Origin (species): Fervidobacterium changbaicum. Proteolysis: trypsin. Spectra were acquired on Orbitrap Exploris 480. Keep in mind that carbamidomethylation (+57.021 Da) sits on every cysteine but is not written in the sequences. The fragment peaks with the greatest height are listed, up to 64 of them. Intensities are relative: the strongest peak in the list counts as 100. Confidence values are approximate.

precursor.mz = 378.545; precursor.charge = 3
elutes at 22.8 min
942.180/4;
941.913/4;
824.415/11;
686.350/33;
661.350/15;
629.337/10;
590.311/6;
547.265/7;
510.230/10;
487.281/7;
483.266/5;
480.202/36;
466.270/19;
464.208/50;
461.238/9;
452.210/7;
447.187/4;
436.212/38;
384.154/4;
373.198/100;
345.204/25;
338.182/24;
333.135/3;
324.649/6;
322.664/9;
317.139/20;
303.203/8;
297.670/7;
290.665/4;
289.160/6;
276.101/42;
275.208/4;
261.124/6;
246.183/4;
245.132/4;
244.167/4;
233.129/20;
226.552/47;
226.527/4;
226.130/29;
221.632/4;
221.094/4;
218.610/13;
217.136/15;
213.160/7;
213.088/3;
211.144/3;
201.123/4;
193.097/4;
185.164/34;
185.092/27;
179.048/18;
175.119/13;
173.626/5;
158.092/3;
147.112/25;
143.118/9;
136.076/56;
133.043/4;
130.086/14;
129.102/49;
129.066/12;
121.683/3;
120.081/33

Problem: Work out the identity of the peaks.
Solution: y1+ = 147.112 | y2+ = 275.208 | y3++ = 173.626 | y5+ = 590.311 | y6+ = 661.350 | y7+ = 824.415 | y8++ = 461.238 | b2+ = 213.160 | y1-H2O+ = 129.102 | y1-NH3+ = 130.086 | y6-NH3++ = 322.664 | a2+ = 185.164 | immonium Y = 136.076

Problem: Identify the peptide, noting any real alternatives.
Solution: LVPYADEAKK (confidence 0.99)